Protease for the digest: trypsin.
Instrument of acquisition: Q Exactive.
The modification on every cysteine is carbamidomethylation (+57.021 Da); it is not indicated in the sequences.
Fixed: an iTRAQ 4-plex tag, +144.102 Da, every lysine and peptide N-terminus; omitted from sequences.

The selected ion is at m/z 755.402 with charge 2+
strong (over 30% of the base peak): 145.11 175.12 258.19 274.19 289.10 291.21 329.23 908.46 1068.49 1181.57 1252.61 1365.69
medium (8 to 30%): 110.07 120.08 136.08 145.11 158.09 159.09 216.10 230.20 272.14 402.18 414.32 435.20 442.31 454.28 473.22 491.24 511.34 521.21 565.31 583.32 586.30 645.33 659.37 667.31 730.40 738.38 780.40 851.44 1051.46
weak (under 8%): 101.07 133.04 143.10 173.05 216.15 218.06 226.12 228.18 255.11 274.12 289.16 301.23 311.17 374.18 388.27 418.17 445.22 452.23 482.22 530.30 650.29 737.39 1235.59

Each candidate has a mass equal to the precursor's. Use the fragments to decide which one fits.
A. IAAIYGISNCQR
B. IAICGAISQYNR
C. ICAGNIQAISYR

Best fit: B
Compare the matched b and y ions: 5 for A, 15 for B and 4 for C.

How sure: secure
Marked peaks: imm Q 101.07 | imm C(cam) 133.04 | imm Y 136.08 | whole tag 145.11 | y1-NH3 158.09 | y1 175.12 | int SQ 216.10 | int CG 218.06 | a1 230.20 | b1 258.19 | y2-NH3 272.14 | int IC 274.12 | int CGA 289.10 | y2 289.16 | a2 301.23 | b2 329.23 | int AICG 402.18 | a3 414.32 | y3-NH3 435.20 | b3 442.31 | y3 452.23 | y5-NH3 650.29 | b5 659.37 | y5 667.31 | b6 730.40 | y6 780.40 | y7 851.44 | y8 908.46 | y9-NH3 1051.46 | y9 1068.49 | y10 1181.57 | y11-NH3 1235.59 | y11 1252.61